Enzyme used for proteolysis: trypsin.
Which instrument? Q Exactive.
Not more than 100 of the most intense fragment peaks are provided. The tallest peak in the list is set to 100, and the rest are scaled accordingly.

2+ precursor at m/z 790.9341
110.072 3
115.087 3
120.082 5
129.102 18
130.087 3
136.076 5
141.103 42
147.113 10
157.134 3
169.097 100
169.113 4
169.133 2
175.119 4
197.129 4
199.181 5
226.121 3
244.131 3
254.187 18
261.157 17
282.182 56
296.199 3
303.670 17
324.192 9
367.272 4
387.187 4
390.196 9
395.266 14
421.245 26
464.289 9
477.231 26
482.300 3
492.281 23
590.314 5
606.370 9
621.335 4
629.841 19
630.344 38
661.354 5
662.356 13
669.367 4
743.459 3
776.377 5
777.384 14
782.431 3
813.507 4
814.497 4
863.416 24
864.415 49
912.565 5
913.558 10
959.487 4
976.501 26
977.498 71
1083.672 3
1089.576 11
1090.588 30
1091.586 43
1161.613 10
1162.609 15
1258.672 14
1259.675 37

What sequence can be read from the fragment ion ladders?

The 2+ precursor ion, m/z 790.9341, has neutral mass 1579.854 Da.

With water plus a proton (19.018) as the starting point, the y ladder from the C-terminus reads:
y1 147.113: +128.095 = K
y2 261.157: +114.044 = N
y3 390.196: +129.039 = E
y4 477.231: +87.035 = S
y5 590.314: +113.083 = L/I
y6 661.354: +71.040 = A
y7 776.377: +115.023 = D
y8 863.416: +87.039 = S
y9 976.501: +113.085 = L/I
y10 1089.576: +113.075 = L/I
MH+ - last y ion: 491.28 = an unread stretch

With a proton (1.007) as the starting point, the b ladder from the N-terminus reads:
b? 324.192: +323.185 = an unread stretch
b? 421.245: +97.053 = P
b? 492.281: +71.036 = A

Partial sequence: {323.185}PALLSDALSENK. L is written for L/I.

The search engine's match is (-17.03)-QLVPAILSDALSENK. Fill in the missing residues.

323.185: (-17.03)-QLV, 323.185 by calculation
Total: 1579.846 Da calculated, 1579.854 Da from the precursor.

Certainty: high
Explained peaks:
ion	m/z
y1-H2O	129.102
y1-NH3	130.087
y1	147.113
a2	197.129
y2-NH3	244.131
y2	261.157
int. PAI	282.182
a3	296.199
b3	324.192
int. LSDA	387.187
y3	390.196
int. PAIL	395.266
b4	421.245
a5	464.289
y4	477.231
int. PAILS	482.300
b5	492.281
y5	590.314
y6	661.354
y7	776.377
precursor-NH3 2+	782.431
y8	863.416
y9	976.501
y10	1089.576